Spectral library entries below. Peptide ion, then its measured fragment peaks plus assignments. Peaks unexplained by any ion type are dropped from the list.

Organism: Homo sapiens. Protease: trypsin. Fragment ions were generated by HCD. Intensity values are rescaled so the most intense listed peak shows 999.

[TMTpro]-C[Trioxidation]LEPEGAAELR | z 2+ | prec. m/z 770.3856
  158.092 30 [y(1)-NH3]
  175.119 134 [y(1)]
  199.108 28 [internal EP-CO]
  227.102 30 [internal EP]
  271.176 38 [y(2)-NH3]
  284.124 53 [internal PEG]
  288.203 151 [y(2)]
  305.213 125 [cleaved tag]
  355.161 37 [internal PEGA]
  417.245 27 [y(3)]
  426.198 24 [internal PEGAA]
  456.207 232 [b(1)]
  488.281 46 [y(4)]
  541.296 40 [a(2)]
  555.240 35 [internal PEGAAE]
  559.318 21 [y(5)]
  569.291 87 [b(2)]
  616.338 134 [y(6)]
  698.334 55 [b(3)]
  745.381 27 [y(7)]
  824.423 37 [y(8)-H2O]
  825.407 36 [y(8)-NH3]
  842.434 999 [y(8)]
  953.466 63 [y(9)-H2O]
  971.476 277 [y(9)]
  1084.560 313 [y(10)]
Est. probability: 0.90